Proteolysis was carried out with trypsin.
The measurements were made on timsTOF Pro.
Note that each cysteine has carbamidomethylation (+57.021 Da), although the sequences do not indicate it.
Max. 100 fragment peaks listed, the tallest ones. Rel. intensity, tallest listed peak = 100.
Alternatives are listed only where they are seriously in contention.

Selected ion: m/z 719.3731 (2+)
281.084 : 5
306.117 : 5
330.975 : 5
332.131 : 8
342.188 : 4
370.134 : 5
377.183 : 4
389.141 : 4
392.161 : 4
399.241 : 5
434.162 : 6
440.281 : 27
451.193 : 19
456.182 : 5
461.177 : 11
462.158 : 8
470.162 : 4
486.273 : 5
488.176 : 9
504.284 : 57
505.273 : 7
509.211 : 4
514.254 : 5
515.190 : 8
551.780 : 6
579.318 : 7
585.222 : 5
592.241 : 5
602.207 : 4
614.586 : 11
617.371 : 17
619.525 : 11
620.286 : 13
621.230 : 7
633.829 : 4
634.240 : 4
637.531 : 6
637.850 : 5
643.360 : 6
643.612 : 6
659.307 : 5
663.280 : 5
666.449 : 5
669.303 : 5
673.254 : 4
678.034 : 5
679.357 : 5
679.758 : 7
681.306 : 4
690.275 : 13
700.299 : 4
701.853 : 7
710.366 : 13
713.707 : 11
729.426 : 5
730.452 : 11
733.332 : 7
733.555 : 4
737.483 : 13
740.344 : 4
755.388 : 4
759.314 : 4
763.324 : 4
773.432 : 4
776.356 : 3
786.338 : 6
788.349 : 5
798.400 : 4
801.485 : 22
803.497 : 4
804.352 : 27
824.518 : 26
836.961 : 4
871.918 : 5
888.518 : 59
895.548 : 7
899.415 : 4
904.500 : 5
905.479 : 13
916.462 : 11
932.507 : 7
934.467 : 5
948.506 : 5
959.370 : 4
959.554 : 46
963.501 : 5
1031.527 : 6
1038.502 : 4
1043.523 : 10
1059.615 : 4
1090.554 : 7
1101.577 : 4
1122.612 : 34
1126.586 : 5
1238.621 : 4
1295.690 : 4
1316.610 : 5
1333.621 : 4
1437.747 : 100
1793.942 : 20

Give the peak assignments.
504.284 y4
617.371 y5
730.452 y6
801.485 y7
888.518 y8
959.554 y9
1122.612 y10
934.467 b10
1031.527 b11
486.273 y4-18
666.449 y6-64
824.518 y8-64
461.177 b5-18
462.158 b5-17
690.275 b8-18
804.352 b9-17
916.462 b10-18
1126.586 b12-18
710.366 precursor-18(2+)
1437.747 precursor

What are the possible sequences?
{"SGGNYASALLPIM(ox)K": "high, 99%"}

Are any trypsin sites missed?
No, none.